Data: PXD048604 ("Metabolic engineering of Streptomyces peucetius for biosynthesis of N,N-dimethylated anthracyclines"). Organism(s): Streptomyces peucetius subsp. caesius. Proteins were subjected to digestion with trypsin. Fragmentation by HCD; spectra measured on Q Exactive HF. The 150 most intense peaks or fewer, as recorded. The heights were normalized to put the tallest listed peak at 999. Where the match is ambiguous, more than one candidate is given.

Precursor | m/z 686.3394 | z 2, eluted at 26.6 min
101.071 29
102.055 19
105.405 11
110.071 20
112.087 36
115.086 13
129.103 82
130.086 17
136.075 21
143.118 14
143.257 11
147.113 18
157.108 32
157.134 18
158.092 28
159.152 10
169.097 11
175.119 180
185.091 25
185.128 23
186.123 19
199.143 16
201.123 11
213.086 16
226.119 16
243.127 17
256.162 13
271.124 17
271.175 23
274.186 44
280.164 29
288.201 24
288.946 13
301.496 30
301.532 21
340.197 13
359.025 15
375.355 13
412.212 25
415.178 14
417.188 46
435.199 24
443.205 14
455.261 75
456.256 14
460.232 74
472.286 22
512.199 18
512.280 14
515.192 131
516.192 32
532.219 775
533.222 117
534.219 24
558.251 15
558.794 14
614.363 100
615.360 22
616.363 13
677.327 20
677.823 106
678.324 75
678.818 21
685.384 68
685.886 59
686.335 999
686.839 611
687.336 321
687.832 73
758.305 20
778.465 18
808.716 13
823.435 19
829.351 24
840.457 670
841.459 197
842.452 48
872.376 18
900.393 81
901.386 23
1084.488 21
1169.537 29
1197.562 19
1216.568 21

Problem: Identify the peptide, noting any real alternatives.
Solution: RMEDPEAAPSIR
Posterior probability: 99%
Could also be: none

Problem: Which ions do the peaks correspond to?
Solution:
mz,ion
102.055,immonium E
112.087,immonium R-NH3
157.108,y1-H2O
158.092,y1-NH3
169.097,internal AP
175.119,y1
185.091,internal PS
201.123,internal SI
213.086,internal DP
271.124,b2-NH3
271.175,y2-NH3
288.201,y2
412.212,y8-NH3 2+
415.178,b7 2+
417.188,b3
455.261,y4-NH3
472.286,y4
515.192,b4-NH3
516.192,b4-NH3 iso1
532.219,b4
533.222,b4 iso1
534.219,b10-NH3 2+
614.363,y6
677.327,prec-H2O 2+
677.823,prec-NH3 2+
678.324,prec-NH3 2+ iso1
686.335,prec 2+
686.839,prec 2+ iso1
687.336,prec 2+ iso2
687.832,prec 2+ iso3
758.305,b6
823.435,y8-NH3
829.351,b7
840.457,y8
841.459,y8 iso1
900.393,b8
1084.488,b10
1197.562,b11